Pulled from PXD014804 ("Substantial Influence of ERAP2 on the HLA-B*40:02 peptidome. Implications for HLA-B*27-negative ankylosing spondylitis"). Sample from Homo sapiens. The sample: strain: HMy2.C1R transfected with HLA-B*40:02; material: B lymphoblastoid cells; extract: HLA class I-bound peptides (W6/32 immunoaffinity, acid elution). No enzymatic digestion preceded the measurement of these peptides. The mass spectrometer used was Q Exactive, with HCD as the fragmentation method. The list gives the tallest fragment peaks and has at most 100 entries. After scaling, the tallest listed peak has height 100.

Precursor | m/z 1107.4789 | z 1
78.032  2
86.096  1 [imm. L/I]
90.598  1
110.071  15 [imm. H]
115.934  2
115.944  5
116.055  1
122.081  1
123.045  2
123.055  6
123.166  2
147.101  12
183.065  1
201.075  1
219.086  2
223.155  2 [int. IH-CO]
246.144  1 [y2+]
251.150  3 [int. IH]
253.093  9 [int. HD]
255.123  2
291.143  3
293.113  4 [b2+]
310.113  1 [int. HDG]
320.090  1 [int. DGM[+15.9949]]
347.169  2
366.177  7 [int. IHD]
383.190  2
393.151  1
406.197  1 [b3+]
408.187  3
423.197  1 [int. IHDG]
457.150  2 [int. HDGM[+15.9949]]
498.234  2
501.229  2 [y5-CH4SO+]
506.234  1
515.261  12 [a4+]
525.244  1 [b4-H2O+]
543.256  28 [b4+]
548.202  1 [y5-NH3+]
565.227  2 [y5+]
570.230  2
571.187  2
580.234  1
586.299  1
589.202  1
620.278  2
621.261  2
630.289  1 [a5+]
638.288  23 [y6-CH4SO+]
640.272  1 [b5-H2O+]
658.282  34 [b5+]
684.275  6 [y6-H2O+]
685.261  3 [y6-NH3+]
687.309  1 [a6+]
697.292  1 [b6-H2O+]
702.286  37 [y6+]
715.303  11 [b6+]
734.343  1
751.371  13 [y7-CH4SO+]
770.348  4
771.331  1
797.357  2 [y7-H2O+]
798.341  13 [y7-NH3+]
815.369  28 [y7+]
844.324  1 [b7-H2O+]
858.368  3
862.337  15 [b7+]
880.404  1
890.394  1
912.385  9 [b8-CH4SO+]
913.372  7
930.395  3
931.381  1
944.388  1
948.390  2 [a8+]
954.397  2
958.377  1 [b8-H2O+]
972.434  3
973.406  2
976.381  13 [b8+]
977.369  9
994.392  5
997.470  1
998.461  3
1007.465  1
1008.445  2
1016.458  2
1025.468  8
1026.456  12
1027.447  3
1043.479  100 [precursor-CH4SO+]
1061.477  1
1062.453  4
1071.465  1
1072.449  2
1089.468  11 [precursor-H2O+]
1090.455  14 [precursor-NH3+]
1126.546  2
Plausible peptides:
#1 YEIHDGM[+15.9949]NL (prob. 99%)
Mods: oxidation on M7
Calculated mass: 1106.4703 Da
Matched intensity: 74%
Bond coverage: 7 of 8
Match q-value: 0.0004
Source protein: Ubiquitin-like protein 5 (UBL5, Q9BZL1)
Residues: 60-68
Protein's organism: Homo sapiens